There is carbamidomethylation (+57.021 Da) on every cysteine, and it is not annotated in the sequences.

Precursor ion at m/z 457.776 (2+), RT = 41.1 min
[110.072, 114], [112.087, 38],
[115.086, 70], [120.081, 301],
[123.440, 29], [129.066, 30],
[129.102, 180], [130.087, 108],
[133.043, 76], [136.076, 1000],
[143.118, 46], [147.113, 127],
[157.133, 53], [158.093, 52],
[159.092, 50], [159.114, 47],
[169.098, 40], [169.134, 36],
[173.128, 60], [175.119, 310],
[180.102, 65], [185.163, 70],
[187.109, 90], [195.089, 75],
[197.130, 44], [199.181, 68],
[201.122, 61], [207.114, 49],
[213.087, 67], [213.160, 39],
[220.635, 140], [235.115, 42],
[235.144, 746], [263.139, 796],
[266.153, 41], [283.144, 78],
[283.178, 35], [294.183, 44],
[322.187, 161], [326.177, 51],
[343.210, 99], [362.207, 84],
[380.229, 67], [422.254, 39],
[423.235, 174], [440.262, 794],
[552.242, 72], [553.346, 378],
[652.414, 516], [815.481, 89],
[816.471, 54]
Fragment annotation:
y1	175.119
y3	343.210
y4	440.262
y4^2	220.635
y5	553.346
y6	652.414
y7	815.481
b2	263.139
b3	362.207
y1-NH3	158.093
y4-H2O	422.254
y4-NH3	423.235
a2	235.144
internal-PA	169.098
internal-VL-CO	185.163
internal-VL	213.160
internal-PPA	266.153
immonium R-NH3	112.087
immonium Y	136.076
First choice: VYVLPPAR
Reliability: 99%
Modifications: none
Chemical formula: C44H71N11O10
Theoretical neutral mass: 913.5385 Da
Share of listed intensity explained: 69%
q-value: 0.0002
Termini: one end was not made by the enzyme

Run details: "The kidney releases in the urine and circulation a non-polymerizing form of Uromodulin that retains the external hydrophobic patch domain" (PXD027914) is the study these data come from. The analysed material came from Homo sapiens. Recorded for this sample: material: urine; method: Orbitrap Exploris 480, FAIMS 3 compensation voltages, 180 min gradient. The digesting enzyme was trypsin. Ions fragmented via HCD.